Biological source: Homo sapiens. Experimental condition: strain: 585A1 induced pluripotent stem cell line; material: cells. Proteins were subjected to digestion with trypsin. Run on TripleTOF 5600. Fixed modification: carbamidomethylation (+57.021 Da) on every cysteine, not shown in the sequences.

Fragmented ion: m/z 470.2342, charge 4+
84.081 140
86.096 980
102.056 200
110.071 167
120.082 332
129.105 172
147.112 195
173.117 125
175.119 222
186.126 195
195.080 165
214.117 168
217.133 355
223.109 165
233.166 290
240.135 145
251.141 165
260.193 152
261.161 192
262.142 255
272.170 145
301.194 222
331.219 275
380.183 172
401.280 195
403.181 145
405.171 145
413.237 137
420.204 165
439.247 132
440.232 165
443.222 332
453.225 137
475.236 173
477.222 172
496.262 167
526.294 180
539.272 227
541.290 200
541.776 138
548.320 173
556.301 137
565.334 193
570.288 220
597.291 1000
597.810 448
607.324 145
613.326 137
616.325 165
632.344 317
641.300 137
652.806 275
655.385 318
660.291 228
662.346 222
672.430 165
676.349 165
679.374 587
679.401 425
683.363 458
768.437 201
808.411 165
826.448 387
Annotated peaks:
m/z 597.291: y9^2
m/z 86.096: L/I immonium
m/z 120.082: F immonium
m/z 443.222: b4
m/z 331.219: y2
m/z 652.806: y10-H2O^2
m/z 539.272: b5-NH3
m/z 175.119: y1
m/z 102.056: E immonium
m/z 186.126: a2
m/z 475.236: y7^2
m/z 214.117: b2
m/z 676.349: y5
m/z 556.301: b5
ID: NVTQIEPFCLETDRR
Match confidence: 0.98
Mods: only the fixed ones | Elemental formula: C79H128N24O27S | Mass error: -1.3 ppm | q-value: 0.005 | From protein: Targeting protein for Xklp2 (TPX2, Q9ULW0) | Position in protein: 586-600 | Measured neutral mass: 1876.908 Da | Stretches of unproven order: N1-V2, T3-Q4, P7-F8, C9-L10, E11-D13